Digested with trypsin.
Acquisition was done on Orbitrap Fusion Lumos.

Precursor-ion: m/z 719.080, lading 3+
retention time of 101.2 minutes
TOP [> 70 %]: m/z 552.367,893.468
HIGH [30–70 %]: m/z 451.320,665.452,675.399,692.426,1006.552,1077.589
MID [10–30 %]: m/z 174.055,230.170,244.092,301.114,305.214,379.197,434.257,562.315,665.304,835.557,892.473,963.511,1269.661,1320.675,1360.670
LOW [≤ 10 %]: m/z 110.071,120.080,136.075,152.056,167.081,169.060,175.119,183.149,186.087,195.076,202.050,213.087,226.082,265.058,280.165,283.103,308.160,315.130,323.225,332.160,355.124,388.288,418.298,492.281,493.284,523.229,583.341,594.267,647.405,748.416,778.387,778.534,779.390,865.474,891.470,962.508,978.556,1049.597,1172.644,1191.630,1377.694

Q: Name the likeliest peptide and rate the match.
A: [TMTpro]-EQLW[Dioxidation]LANEGLITK[TMTpro], probability 0.90

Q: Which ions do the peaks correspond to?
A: 186.087 internal AN; 226.082 internal NE-18; 244.092 internal NE; 283.103 internal NEG-18; 301.114 internal NEG; 305.214 cleaved tag; 315.130 internal ANE; 332.160 internal LW[Dioxidation]; 434.257 b1; 451.320 y1; 552.367 y2; 562.315 b2; 647.405 a3; 665.452 y3; 675.399 b3; 778.534 y4; 835.557 y5; 865.474 a4; 893.468 b4; 978.556 a5; 1006.552 b5; 1049.597 a6; 1077.589 b6; 1191.630 b7; 1320.675 b8; 1360.670 b9-17; 1377.694 b9